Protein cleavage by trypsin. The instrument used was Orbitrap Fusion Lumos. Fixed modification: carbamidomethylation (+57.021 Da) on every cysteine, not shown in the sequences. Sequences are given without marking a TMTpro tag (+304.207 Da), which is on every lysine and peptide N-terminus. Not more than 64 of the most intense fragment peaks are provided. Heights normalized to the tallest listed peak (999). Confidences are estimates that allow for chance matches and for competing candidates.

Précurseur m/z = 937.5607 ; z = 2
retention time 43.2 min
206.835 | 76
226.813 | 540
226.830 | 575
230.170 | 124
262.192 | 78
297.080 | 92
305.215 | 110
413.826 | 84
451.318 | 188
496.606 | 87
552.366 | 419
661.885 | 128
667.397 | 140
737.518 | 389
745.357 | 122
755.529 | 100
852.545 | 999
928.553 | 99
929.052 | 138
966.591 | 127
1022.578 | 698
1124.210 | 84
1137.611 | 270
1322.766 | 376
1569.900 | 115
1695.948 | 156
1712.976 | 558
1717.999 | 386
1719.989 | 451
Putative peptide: KN[+0.9840]NLQDTK [99%]
PTMs: deamidation on N2
Theoretical neutral mass: 1873.1091 Da
Precursor error: -1.2 ppm
Share of listed intensity explained: 53%
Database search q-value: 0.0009
Protein: DM2 domain-containing protein (Bd1337, Q6MNC2)
Position in protein: 98-105
Species: Bdellovibrio bacteriovorus
Residues whose order the peaks leave open: L4-Q5
Explained peaks: 852.545 -> b2, 1022.578 -> y6, 552.366 -> y2, 737.518 -> b1, 1322.766 -> b6, 1137.611 -> y7, 451.318 -> y1, 667.397 -> y3, 929.052 -> precursor-NH3^2, 661.885 -> b6^2, 966.591 -> b3, 305.215 -> cleaved tag, 928.553 -> precursor-H2O^2